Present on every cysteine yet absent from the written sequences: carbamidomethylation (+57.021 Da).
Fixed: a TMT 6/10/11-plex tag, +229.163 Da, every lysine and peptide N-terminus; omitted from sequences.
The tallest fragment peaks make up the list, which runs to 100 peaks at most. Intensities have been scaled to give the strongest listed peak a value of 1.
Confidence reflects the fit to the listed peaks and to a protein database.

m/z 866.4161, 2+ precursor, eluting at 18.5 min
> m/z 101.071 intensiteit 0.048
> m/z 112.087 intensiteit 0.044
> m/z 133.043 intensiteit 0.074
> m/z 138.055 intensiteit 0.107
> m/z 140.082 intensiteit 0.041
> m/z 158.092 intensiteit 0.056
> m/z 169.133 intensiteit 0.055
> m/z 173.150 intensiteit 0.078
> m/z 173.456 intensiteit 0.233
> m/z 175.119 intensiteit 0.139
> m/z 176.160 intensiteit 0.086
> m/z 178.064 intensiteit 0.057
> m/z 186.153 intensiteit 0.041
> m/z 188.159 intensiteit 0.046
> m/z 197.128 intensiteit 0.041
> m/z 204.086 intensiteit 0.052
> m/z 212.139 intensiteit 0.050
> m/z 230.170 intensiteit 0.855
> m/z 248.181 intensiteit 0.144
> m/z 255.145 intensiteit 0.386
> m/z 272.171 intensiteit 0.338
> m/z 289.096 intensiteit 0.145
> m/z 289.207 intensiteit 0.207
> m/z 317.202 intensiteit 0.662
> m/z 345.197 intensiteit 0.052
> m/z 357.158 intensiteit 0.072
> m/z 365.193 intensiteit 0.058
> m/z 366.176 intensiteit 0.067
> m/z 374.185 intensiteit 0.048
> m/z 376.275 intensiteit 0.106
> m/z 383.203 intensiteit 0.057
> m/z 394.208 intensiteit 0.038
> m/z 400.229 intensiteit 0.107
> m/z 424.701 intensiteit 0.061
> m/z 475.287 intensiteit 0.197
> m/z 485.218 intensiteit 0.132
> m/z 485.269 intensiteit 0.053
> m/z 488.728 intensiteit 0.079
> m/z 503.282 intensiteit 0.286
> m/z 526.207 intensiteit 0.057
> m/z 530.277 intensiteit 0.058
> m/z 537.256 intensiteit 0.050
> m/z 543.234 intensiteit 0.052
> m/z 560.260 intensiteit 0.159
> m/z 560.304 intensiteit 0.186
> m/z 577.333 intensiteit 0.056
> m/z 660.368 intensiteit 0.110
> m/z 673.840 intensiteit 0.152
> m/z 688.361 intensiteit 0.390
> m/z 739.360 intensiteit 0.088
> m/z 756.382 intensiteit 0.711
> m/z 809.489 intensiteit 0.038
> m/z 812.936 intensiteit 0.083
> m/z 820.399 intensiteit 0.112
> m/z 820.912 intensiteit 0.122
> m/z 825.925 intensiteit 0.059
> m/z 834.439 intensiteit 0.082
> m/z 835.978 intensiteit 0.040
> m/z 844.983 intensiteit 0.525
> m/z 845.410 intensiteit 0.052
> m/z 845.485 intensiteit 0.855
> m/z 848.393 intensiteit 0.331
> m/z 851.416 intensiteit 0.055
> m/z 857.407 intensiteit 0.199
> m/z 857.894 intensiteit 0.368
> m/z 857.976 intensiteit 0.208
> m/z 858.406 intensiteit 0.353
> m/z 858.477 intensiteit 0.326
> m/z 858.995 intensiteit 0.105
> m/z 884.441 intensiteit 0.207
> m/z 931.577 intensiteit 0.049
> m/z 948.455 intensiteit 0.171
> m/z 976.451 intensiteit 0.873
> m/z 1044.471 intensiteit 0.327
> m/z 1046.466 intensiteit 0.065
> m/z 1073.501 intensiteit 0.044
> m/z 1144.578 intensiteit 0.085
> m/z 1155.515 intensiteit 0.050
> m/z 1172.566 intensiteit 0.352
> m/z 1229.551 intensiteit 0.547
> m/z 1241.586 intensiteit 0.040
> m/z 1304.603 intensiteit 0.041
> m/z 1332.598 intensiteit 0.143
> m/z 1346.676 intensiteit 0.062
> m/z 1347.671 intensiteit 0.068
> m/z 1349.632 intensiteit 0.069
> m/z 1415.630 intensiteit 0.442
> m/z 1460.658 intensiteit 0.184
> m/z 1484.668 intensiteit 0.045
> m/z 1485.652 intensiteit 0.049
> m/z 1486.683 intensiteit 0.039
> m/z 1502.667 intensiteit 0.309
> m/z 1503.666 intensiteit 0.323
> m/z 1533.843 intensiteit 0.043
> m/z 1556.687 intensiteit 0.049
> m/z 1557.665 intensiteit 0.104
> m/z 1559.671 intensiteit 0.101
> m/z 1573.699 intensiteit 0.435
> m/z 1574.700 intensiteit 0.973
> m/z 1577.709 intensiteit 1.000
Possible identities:
* SWGQCQPVCQPR (99%)
Molecular formula: C70[13C]4H115N22[15N]O21S2; Calculated monoisotopic mass: 1730.8184 Da; Precursor mass error: -0.4 ppm; Organism: Homo sapiens; Precursor neutral mass: 1730.818 Da; Residues whose order the peaks leave open: none
Matched peaks: Imm-Q (101.071), Imm-R-NH3 (112.087), Imm-C(cam) (133.043), y1-NH3 (158.092), PV-CO internal (169.133), y1 (175.119), PV internal (197.128), intact tag (230.170), y2-NH3 (255.145), y2 (272.171), QC internal (289.096), a1 (289.207), b1 (317.202), PVC internal (357.158), y3-NH3 (383.203), y3 (400.229), a2 (475.287), CQPV internal (485.218), b2-H2O (485.269), b2 (503.282), y4-NH3 (543.234), y4 (560.260), b3 (560.304), a4 (660.368), b4 (688.361), y6-NH3 (739.360), y6 (756.382), a5 (820.399), b5 (848.393), precursor-H2O²⁺ (857.407), y7 (884.441), a6 (948.455), b6 (976.451), y8 (1044.471), b7 (1073.501), a8 (1144.578), b8 (1172.566), y10 (1229.551), a9 (1304.603), b9 (1332.598), y11 (1415.630), b10 (1460.658)

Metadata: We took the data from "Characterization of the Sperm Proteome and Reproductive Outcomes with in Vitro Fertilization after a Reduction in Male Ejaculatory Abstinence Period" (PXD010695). The sample under study is from Homo sapiens. Conditions of this sample: material: sperm from semen; clinical group: normal. Digestion enzyme: trypsin. Recorded with HCD fragmentation (instrument: Orbitrap Fusion).